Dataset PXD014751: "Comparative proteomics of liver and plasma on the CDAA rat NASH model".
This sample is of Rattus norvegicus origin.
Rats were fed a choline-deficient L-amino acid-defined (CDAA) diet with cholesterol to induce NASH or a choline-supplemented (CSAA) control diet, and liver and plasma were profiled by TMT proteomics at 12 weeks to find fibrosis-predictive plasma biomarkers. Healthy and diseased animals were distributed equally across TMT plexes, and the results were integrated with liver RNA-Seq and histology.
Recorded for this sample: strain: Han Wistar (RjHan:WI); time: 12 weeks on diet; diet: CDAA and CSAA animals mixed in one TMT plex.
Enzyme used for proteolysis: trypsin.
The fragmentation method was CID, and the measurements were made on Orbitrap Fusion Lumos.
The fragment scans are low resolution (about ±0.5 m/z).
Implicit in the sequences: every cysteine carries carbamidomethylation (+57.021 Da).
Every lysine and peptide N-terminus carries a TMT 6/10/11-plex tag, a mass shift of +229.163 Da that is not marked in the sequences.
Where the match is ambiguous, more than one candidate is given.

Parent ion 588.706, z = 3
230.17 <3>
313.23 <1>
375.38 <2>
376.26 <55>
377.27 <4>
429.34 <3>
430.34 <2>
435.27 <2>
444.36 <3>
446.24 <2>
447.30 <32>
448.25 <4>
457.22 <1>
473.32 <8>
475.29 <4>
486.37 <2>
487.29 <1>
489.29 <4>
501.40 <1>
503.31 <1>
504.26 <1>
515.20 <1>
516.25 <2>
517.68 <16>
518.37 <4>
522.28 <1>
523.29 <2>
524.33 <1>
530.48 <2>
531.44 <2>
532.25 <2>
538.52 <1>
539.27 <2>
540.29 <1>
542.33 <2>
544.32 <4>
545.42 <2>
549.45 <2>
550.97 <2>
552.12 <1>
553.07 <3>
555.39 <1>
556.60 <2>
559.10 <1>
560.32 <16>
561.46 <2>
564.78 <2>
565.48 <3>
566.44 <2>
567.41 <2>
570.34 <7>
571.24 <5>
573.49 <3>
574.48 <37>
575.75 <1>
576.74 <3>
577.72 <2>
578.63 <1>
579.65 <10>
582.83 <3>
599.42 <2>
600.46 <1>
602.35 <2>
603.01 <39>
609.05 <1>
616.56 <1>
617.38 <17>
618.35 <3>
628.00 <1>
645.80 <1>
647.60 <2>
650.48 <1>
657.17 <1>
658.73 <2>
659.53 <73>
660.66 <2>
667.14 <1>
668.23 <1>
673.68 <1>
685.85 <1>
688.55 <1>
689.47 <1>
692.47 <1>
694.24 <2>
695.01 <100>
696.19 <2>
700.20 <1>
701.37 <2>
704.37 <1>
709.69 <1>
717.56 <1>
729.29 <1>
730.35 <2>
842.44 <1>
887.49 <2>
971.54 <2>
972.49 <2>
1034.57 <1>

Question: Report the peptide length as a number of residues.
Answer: Residues: 13.

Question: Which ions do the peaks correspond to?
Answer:
376.26	y(1)
447.30	y(2)
617.38	y(4)
532.25	y(8)^2
887.49	b(7)
444.36	b(7)^2
517.68	b(8)^2
574.48	b(9)^2
603.01	b(10)^2
659.53	b(11)^2
695.01	b(12)^2
429.34	y(2)-H2O
542.33	y(3)-H2O
599.42	y(4)-H2O
570.34	b(4)-H2O
435.27	b(7)-H2O^2
560.32	y(3) or a(4)
377.27	y(1) isotope
448.25	y(2) isotope
600.46	y(4)-H2O isotope
618.35	y(4) isotope

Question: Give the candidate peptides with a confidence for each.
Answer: SISALSVFLGLAK
Estimated confidence: 0.99

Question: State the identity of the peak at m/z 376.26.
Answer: m/z 376.26 represents y(1), namely the last residue (K), charge 1+.

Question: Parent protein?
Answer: Long-chain fatty acid transport protein 5 (Slc27a5, Q9ES38), residues 184 to 196.

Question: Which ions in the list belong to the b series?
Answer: b7, b8, b9, b10, b11 and b12.